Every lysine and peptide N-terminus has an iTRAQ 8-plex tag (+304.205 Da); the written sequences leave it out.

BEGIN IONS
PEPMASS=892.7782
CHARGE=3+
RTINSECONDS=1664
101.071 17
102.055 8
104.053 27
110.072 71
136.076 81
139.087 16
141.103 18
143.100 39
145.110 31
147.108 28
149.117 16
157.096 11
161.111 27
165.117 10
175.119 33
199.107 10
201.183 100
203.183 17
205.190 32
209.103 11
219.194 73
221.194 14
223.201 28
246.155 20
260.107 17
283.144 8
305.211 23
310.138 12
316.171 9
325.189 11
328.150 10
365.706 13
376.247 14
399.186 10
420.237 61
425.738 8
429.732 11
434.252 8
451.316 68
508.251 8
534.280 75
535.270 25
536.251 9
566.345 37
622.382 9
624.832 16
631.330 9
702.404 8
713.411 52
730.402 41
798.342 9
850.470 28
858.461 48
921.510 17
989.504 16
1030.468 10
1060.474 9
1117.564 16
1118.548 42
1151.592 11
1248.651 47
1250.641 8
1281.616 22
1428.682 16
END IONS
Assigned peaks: 451.316 y_1 +K; 566.345 y_2 +D; 713.411 y_3 +F; 850.470 y_4 +H; 425.738 y_4^2; 921.510 y_5 +A; 1151.592 y_7 +TE; 1248.651 y_8 +P; 624.832 y_8^2; 420.237 b_1 +D; 534.280 b_2 +N; 631.330 b_3 +P; 730.402 b_4 +V; 858.461 b_5 +Q; 989.504 b_6 +M; 1118.548 b_7 +Q(deam); 1281.616 b_8 +Y; 1428.682 b_9 +F; 702.404 a_4; 199.107 internal-PT; 209.103 internal-AH; 260.107 internal-QM; 310.138 internal-PTE-H2O; 325.189 internal-PVQ; 328.150 internal-PTE; 399.186 internal-PTEA; 101.071 imm(Q); 102.055 imm(E); 104.053 imm(M); 110.072 imm(H); 136.076 imm(Y); 305.211 intact tag
Best match: DNPVQMQ(deam)YFPTEAHFDK
Match probability: 95%
Mods: deamidation on Q7
Formula: C107[13C]14H178N28[15N]2O36S
Explained intensity: 58%
Bonds covered: 15 of 16
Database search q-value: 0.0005
From protein: Sodium/potassium-transporting ATPase subunit beta (A0A3Q1F2J2)
Residues: 197-213
Measured neutral mass: 2675.313 Da
Order not fixed by the main ion series: T11-E12

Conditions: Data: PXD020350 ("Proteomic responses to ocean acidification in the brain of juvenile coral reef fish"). The sample is from Acanthochromis polyacanthus. Experimental condition: material: whole brain; time: juvenile, 5 weeks old; extract: protein, tryptic peptides, SCX fractionated; mixed channels: control and elevated CO2 (short-term, long-term, inter-generational) for sensitive and tolerant parental phenotypes. Protein digestion was performed with trypsin. Instrument of acquisition: Q Exactive HF.